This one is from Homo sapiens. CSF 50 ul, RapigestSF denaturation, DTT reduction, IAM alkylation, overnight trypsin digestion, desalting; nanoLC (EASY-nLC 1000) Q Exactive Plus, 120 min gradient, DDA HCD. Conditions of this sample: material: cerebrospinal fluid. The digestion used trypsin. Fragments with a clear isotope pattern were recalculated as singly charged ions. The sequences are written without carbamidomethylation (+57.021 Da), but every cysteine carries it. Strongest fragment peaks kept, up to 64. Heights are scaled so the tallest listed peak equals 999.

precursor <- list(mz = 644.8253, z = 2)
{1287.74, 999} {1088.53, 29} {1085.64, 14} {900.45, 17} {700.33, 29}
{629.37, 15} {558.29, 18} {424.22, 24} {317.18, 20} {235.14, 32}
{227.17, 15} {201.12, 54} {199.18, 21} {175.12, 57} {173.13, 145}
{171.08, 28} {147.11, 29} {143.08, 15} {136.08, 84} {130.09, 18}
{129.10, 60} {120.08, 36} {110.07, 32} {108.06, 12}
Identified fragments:
* 120.08 = F immonium
* 129.10 = y1-H2O
* 130.09 = y1-NH3
* 136.08 = Y immonium
* 147.11 = y1
* 173.13 = a2
* 201.12 = b2
* 424.22 = y4
* 700.33 = y6
* 900.45 = y8
* 1088.53 = y10
Top candidate: SLSTSIFEGGYK
Estimated probability: 90%
Runners-up: none close
Chemical formula: C58H89N13O20
Error: +1.1 ppm
Explained intensity: 29%
Cleavages seen: 5 of 11
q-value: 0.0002
Observed mass: 1287.636 Da
Residues the ladder does not order: S1-L2, S3-T4, S5-I6, F7-E8, G9-Y11